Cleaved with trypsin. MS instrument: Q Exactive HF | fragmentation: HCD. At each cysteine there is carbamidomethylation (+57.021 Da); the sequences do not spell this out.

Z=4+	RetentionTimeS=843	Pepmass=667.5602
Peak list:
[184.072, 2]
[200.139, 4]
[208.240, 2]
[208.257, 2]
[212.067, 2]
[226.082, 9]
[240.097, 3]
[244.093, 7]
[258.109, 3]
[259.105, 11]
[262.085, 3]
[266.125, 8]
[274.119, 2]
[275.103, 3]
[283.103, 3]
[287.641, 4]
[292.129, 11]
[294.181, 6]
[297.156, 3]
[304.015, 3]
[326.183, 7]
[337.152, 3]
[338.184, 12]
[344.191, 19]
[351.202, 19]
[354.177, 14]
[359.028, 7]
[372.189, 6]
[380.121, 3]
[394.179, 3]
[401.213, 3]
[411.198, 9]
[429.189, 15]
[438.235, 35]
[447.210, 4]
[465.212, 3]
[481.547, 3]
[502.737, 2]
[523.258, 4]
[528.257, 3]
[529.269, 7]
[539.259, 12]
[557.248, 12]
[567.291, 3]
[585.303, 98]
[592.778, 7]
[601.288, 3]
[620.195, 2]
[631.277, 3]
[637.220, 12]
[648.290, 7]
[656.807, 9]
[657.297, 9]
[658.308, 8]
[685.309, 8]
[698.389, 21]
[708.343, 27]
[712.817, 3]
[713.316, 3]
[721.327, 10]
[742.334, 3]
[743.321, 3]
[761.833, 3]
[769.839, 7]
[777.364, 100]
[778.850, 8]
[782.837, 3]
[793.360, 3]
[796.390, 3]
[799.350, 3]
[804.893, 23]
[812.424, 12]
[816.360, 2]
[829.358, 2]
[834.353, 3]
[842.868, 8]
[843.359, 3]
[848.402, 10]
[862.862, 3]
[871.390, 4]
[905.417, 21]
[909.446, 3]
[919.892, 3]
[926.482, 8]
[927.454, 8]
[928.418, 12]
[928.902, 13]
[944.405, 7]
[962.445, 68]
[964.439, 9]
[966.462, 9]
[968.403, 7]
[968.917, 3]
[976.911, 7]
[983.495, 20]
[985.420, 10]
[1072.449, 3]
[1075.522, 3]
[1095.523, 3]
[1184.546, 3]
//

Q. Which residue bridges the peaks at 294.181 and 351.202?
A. The gap equals 57.021 and corresponds to glycine (G), which has a residue mass of 57.021.

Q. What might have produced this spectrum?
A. YQHQQGGKQEQENEGNNIFSGFK
Reliability: 0.99

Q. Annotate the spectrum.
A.
226.082  EN-H2O internal
240.097  QE-H2O internal
244.093  EN internal
258.109  QE internal
266.125  QH internal
274.119  b2-H2O
275.103  b2-NH3
292.129  b2
294.181  y2
351.202  y3
429.189  b3
438.235  y4
528.257  b9²⁺
557.248  b4
567.291  y5-H2O
585.303  y5
592.778  b10²⁺
648.290  b11-NH3²⁺
656.807  b11²⁺
685.309  b5
698.389  y6
712.817  b12-NH3²⁺
713.316  b12-NH3²⁺ iso1
721.327  b12²⁺
742.334  b6
769.839  b13-NH3²⁺
799.350  b7
812.424  y7
834.353  b14-NH3²⁺
842.868  b14²⁺
862.862  b15-NH3²⁺
871.390  b15²⁺
909.446  b8-H2O
919.892  b16-NH3²⁺
926.482  y8
927.454  b8
966.462  y9-NH3
976.911  b17-NH3²⁺
983.495  y9
985.420  b17²⁺
1095.523  y10-NH3
1184.546  b10

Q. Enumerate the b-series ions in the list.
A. b2, b3, b4, b5, b6, b7, b8, b9, b10, b11, b12, b14, b15 and b17.